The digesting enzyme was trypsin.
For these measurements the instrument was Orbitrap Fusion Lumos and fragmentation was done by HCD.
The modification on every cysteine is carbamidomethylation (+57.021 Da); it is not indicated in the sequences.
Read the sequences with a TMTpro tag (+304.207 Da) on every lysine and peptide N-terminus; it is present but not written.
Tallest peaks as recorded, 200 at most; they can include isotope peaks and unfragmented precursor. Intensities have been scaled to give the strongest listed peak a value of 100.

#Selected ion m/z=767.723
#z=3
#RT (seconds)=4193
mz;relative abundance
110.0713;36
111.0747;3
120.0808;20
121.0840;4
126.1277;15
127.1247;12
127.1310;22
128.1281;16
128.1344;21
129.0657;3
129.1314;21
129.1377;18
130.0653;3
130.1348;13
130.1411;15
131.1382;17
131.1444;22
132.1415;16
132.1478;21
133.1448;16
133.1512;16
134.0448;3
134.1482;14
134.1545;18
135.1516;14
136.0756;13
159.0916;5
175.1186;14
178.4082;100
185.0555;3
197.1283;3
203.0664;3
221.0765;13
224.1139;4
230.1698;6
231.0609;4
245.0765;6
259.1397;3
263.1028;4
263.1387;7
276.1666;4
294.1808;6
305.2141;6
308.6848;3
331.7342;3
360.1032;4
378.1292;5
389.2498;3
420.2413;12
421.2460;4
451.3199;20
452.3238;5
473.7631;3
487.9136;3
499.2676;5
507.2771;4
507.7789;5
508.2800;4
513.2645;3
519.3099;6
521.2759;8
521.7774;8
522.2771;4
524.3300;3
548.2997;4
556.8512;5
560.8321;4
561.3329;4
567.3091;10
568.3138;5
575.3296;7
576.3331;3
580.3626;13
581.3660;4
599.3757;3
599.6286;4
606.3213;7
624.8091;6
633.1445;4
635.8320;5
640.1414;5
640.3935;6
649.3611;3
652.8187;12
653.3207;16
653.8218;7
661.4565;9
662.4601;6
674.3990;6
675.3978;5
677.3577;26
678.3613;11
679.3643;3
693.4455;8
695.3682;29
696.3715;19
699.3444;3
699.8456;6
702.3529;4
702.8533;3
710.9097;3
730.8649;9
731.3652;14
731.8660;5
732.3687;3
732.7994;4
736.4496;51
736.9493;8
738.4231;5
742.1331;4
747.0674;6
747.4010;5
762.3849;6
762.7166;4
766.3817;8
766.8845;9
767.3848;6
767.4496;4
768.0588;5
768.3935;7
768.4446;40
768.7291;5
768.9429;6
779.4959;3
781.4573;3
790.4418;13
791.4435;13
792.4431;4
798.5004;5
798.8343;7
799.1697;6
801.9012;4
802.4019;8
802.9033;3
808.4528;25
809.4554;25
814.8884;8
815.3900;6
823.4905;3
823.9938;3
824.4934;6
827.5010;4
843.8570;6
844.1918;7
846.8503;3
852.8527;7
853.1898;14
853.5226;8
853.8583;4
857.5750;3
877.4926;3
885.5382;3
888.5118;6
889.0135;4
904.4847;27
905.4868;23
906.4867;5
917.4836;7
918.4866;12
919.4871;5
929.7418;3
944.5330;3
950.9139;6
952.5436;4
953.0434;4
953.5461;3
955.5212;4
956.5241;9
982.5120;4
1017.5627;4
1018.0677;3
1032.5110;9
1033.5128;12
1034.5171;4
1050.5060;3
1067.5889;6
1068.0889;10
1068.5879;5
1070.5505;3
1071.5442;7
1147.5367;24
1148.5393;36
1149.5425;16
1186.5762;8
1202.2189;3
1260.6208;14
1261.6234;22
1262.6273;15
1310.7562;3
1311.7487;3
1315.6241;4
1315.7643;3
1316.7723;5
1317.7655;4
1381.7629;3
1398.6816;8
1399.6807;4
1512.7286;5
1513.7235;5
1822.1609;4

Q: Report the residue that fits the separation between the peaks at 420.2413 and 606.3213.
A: The gap amounts to 186.0800; the matching residue is tryptophan (W) at residue mass 186.0793.

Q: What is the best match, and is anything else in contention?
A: DWALNHLDDNEVWITR
ID confidence: 99%

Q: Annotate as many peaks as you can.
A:
* 110.0713 = Imm-H
* 111.0747 = Imm-H 13C
* 126.1277 = reporter
* 127.1247 = reporter
* 127.1310 = reporter
* 128.1281 = reporter
* 128.1344 = reporter
* 129.1314 = reporter
* 129.1377 = reporter
* 130.1348 = reporter
* 130.1411 = reporter
* 131.1382 = reporter
* 131.1444 = reporter
* 132.1415 = reporter
* 132.1478 = reporter
* 133.1448 = reporter
* 133.1512 = reporter
* 134.1482 = reporter
* 134.1545 = reporter
* 135.1516 = reporter
* 159.0916 = Imm-W
* 175.1186 = y1+
* 259.1397 = y2-NH3+
* 276.1666 = y2+
* 305.2141 = tag ion
* 389.2498 = y3+
* 420.2413 = b1+
* 421.2460 = b1+ 13C
* 521.2759 = b6++
* 521.7774 = b6++ 13C
* 522.2771 = b6++ 13C2
* 575.3296 = y4+
* 576.3331 = y4+ 13C
* 606.3213 = b2+
* 649.3611 = a3+
* 674.3990 = y5+
* 675.3978 = y5+ 13C
* 677.3577 = b3+
* 678.3613 = b3+ 13C
* 679.3643 = b3+ 13C2
* 699.3444 = y11++
* 790.4418 = b4+
* 791.4435 = b4+ 13C
* 792.4431 = b4+ 13C2
* 904.4847 = b5+
* 905.4868 = b5+ 13C
* 906.4867 = b5+ 13C2
* 917.4836 = y7+
* 1032.5110 = y8+
* 1147.5367 = y9+
* 1260.6208 = y10+

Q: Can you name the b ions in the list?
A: b1, b2, b3, b4, b5 and b6.

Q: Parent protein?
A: Actin-related protein 5 (ACTR5, Q9H9F9), residues 539 to 554.